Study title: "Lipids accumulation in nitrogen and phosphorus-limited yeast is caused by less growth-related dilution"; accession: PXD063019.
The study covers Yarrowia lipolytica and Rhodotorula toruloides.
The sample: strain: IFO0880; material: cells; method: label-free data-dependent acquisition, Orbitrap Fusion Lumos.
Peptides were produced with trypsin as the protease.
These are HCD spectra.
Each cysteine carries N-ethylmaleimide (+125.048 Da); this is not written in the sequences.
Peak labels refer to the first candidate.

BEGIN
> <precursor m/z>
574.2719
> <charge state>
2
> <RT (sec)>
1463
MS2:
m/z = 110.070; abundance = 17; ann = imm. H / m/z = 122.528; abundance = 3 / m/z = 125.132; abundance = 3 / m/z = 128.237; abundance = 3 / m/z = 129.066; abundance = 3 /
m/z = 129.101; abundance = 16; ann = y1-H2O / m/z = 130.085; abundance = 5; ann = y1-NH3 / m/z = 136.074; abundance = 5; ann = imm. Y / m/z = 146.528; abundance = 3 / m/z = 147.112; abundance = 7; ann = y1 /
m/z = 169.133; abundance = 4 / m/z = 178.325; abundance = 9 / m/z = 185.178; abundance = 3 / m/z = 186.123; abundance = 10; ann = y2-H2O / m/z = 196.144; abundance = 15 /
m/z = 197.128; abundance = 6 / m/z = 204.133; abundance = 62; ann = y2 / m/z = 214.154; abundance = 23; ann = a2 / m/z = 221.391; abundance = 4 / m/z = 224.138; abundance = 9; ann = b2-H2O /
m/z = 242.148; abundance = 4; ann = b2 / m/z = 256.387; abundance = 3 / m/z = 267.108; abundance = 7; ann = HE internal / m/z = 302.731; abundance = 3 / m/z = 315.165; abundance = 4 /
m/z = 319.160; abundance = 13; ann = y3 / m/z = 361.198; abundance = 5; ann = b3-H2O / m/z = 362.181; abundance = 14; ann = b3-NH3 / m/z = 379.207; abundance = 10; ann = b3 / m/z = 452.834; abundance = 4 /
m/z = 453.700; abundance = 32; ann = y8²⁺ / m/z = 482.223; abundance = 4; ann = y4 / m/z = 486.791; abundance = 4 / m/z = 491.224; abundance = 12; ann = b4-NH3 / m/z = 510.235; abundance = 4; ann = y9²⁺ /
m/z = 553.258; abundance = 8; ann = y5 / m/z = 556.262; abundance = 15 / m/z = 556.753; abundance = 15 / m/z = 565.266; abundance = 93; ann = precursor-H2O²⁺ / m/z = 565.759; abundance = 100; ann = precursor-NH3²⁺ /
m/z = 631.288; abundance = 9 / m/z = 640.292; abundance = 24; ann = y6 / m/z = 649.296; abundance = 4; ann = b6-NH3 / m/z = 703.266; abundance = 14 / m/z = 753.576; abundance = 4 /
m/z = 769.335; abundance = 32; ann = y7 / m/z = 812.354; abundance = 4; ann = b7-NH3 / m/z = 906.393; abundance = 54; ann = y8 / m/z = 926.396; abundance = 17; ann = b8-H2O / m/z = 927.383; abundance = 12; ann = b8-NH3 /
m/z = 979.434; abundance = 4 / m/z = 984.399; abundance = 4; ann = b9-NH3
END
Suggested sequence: QIHESAYDGK - almost certain, 99%
Mods: none
Precursor mass error: -1.1 ppm
Share of listed intensity explained: 82%
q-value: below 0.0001
Termini: one end was not made by the enzyme
Order taken from the database: none